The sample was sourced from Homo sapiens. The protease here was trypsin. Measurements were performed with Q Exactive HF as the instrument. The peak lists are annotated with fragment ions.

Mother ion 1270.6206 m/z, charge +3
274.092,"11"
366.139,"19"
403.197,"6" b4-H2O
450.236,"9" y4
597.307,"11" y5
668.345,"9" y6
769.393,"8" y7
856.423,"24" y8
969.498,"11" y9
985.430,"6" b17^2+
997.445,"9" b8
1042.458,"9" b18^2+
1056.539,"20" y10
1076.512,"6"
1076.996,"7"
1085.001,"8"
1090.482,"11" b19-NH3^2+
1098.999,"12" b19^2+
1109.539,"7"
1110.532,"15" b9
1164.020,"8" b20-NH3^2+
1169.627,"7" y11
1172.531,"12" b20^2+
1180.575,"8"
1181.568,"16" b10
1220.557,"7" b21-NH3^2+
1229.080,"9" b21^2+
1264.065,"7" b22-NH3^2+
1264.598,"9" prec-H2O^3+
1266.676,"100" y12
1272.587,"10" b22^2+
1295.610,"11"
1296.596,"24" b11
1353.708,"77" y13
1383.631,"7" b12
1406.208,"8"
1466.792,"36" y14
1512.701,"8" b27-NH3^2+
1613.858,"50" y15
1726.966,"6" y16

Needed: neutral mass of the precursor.
3808.840 Da, the result of (m/z minus 1.00728) times 3.

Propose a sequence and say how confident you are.
FATTFYQ(+0.98)HLADSKNDNDNIFLSPLSISTAFAMTK, strong

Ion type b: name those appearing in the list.
b8, b9, b10, b11, b12, b17, b18, b19, b20, b21 and b22.

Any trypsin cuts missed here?
The count is 1, after K13.

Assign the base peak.
The peak at m/z 1266.676 is y12: the last 12 residues (PLSISTAFAMTK), charge 1+.

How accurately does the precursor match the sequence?
+2.8 ppm, based on a calculated m/z of 1270.6171.